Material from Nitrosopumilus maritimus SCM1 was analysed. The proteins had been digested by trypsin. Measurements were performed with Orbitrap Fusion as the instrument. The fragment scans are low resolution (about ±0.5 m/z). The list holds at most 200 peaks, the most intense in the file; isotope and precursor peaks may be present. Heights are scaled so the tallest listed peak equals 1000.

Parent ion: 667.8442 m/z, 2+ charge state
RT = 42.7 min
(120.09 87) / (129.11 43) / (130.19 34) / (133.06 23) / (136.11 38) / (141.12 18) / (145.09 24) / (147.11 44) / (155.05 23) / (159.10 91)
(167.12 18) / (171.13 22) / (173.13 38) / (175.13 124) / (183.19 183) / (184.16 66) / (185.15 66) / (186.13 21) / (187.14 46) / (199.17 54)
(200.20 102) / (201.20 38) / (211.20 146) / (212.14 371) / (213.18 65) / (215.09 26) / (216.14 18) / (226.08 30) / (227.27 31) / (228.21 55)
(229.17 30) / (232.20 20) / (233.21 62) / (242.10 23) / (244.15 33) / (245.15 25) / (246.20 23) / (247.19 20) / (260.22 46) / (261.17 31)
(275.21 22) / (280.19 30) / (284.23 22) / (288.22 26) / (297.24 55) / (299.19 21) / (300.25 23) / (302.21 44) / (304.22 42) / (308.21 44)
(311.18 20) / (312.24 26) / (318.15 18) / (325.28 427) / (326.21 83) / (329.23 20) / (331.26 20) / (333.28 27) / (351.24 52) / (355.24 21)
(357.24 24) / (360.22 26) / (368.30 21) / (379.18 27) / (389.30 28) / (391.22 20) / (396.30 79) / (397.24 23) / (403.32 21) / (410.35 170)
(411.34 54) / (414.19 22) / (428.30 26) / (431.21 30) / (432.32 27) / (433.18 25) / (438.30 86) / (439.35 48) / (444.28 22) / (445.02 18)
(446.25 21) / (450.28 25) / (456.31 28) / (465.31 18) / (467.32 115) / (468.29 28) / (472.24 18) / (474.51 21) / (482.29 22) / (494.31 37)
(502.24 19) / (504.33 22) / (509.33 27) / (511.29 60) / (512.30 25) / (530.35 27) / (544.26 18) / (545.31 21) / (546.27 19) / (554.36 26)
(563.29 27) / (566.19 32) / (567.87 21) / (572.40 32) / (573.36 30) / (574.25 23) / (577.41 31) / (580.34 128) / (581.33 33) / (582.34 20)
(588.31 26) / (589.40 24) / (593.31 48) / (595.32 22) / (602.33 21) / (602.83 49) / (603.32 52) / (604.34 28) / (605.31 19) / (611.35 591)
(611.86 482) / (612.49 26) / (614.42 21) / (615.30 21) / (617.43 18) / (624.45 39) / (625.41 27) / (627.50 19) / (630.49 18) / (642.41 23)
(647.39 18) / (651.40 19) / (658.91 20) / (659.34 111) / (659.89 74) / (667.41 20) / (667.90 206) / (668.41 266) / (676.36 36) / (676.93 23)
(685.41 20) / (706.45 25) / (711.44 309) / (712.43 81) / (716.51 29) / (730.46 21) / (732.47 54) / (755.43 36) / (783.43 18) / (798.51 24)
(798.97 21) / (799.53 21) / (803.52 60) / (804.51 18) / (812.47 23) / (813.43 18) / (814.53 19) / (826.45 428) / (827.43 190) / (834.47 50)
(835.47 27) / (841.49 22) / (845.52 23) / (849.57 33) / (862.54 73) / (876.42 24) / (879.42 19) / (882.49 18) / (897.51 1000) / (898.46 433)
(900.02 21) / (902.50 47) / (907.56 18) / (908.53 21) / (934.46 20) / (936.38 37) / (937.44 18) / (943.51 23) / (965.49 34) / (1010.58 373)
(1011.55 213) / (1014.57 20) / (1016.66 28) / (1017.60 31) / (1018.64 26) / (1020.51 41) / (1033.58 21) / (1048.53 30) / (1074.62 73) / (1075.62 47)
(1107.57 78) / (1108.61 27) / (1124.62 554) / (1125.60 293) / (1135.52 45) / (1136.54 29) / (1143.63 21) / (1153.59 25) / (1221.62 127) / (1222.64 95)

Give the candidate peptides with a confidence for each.
#1 LPNIADMLYER	99%

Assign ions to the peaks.
175.13 -> y1 +R, 304.22 -> y2 +E, 467.32 -> y3 +Y, 580.34 -> y4 +L, 711.44 -> y5 +M, 826.45 -> y6 +D, 897.51 -> y7 +A, 1010.58 -> y8 +I, 1124.62 -> y9 +N, 1221.62 -> y10 +P, 611.35 -> y10++, 211.20 -> b2 +LP, 325.28 -> b3 +N, 438.30 -> b4 +I, 509.33 -> b5 +A, 624.45 -> b6 +D, 755.43 -> b7 +M, 450.28 -> y3-NH3, 308.21 -> b3-NH3, 1143.63 -> b10-NH3, 183.19 -> a2, 297.24 -> a3, 410.35 -> a4, 136.11 -> imm(Y), 468.29 -> y3 13C, 581.33 -> y4 13C, 712.43 -> y5 13C, 827.43 -> y6 13C, 898.46 -> y7 13C, 1011.55 -> y8 13C, 1125.60 -> y9 13C, 1222.64 -> y10 13C